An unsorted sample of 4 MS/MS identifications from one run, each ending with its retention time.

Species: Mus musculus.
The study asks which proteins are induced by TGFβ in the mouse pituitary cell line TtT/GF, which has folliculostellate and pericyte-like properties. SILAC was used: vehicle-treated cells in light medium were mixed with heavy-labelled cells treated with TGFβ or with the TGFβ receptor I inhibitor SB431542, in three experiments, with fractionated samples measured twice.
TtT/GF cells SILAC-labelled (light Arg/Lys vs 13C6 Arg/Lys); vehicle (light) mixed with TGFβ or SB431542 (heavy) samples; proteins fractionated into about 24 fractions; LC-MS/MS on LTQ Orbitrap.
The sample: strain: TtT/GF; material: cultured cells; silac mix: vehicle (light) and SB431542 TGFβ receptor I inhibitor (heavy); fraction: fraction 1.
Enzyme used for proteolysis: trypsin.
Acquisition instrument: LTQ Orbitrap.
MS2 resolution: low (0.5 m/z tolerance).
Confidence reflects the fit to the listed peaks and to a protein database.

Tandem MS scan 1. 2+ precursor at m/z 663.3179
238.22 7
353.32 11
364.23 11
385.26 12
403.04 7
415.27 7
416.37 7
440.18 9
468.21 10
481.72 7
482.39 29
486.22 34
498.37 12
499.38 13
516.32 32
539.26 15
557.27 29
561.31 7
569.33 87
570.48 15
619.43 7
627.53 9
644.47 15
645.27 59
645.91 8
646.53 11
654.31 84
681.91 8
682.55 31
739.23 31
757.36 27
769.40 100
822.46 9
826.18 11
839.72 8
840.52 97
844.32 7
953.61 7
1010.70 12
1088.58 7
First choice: ADEGLASLSEDGR(+6.02) 0.99
Matched peaks: [(238.22, "y2"), (353.32, "y3"), (482.39, "y4"), (569.33, "y5"), (682.55, "y6"), (769.40, "y7"), (385.26, "y7^2+"), (840.52, "y8"), (953.61, "y9"), (1010.70, "y10"), (486.22, "b5"), (557.27, "b6"), (644.47, "b7"), (757.36, "b8"), (844.32, "b9"), (1088.58, "b11"), (822.46, "y8-H2O"), (561.31, "y11-H2O^2+"), (468.21, "b5-H2O"), (539.26, "b6-H2O"), (654.31, "precursor-H2O^2+"), (570.48, "y5 isotope")]
RT (min): 44.5

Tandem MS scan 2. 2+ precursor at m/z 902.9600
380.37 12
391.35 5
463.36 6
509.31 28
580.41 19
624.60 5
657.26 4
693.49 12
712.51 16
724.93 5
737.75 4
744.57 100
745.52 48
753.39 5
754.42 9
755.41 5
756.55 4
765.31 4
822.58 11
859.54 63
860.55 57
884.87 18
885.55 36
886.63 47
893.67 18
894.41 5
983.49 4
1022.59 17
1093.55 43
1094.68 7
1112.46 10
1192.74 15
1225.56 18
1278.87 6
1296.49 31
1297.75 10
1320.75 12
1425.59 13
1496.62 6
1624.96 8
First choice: DLGAQGAVAEAELAEAQR(+6.02) 0.99
Matched peaks: [(380.37, "y3"), (509.31, "y4"), (580.41, "y5"), (693.49, "y6"), (822.58, "y7"), (893.67, "y8"), (1022.59, "y9"), (1093.55, "y10"), (1192.74, "y11"), (1320.75, "y13"), (724.93, "y14^2+"), (712.51, "b8"), (983.49, "b11"), (1112.46, "b12"), (1225.56, "b13"), (1296.49, "b14"), (1425.59, "b15"), (1496.62, "b16"), (1624.96, "b17"), (765.31, "b9-H2O"), (1278.87, "b14-H2O")]
RT (min): 69.0

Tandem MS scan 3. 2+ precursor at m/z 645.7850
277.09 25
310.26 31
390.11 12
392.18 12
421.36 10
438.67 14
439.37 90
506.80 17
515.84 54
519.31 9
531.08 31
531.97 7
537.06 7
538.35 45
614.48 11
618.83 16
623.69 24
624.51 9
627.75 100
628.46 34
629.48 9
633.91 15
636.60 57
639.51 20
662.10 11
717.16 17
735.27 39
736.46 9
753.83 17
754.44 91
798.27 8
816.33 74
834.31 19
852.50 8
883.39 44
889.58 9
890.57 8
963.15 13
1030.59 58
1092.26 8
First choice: EMFEDTVEER(+6.02) 0.99
Matched peaks: [(310.26, "y2"), (439.37, "y3"), (538.35, "y4"), (639.51, "y5"), (754.44, "y6"), (883.39, "y7"), (1030.59, "y8"), (515.84, "y8^2+"), (852.50, "b7"), (421.36, "y3-H2O"), (506.80, "y8-H2O^2+"), (390.11, "b3-H2O"), (519.31, "b4-H2O"), (735.27, "b6-H2O"), (834.31, "b7-H2O"), (636.60, "precursor-H2O^2+")]
RT (min): 45.8

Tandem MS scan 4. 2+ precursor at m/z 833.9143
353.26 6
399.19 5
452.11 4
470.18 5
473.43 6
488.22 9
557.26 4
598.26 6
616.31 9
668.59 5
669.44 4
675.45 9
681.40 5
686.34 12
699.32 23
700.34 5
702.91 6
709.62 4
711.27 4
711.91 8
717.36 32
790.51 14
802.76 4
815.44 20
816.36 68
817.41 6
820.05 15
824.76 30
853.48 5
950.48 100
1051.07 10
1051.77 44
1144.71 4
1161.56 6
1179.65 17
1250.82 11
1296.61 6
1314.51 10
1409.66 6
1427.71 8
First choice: DETAAQTPGSGEAVLSK(+6.02) 0.99
Matched peaks: [(353.26, "y3"), (709.62, "y7"), (950.48, "y10"), (1051.77, "y11"), (1179.65, "y12"), (1250.82, "y13"), (711.91, "y15^2+"), (488.22, "b5"), (616.31, "b6"), (717.36, "b7"), (1314.51, "b14"), (1427.71, "b15"), (1161.56, "y12-H2O"), (702.91, "y15-H2O^2+"), (399.19, "b4-H2O"), (470.18, "b5-H2O"), (598.26, "b6-H2O"), (699.32, "b7-H2O"), (1296.61, "b14-H2O"), (1409.66, "b15-H2O"), (824.76, "precursor-H2O^2+")]
RT (min): 36.7